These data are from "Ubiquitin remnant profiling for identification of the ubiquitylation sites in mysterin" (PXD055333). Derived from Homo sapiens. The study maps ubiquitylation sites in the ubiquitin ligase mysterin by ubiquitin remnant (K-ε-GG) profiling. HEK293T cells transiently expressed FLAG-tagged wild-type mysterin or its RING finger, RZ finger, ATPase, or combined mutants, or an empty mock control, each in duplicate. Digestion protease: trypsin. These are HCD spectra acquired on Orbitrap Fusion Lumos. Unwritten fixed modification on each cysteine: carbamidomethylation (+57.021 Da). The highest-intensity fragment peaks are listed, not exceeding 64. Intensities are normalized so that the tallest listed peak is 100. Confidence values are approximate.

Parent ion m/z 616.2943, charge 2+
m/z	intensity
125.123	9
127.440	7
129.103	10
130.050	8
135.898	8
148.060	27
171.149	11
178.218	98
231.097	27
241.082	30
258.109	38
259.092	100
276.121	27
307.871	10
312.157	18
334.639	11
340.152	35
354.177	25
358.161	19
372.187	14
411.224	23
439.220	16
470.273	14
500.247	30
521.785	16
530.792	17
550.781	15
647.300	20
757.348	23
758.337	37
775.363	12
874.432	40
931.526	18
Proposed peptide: EEVVQK(gg)EQE
How sure: confident, 99%
Modifications: a diglycine remnant of ubiquitin on K6 | Molecular formula: C50H82N14O22 | Calculated monoisotopic mass: 1230.5728 Da | Mass error: +1.0 ppm | Taxon: Homo sapiens | Observed mass: 1230.574 Da | Residues the ladder does not order: K6-E7
Assignments:
* 130.050 = y1-H2O
* 148.060 = y1
* 231.097 = a2
* 241.082 = b2-H2O
* 258.109 = y2-H2O
* 259.092 = b2
* 276.121 = y2
* 340.152 = b3-H2O
* 354.177 = int. K(gg)E-H2O
* 358.161 = b3
* 372.187 = int. K(gg)E
* 439.220 = b4-H2O
* 470.273 = int. VQK(gg)
* 500.247 = int. QK(gg)E
* 647.300 = y4
* 757.348 = y5-H2O
* 758.337 = y5-NH3
* 775.363 = y5
* 874.432 = y6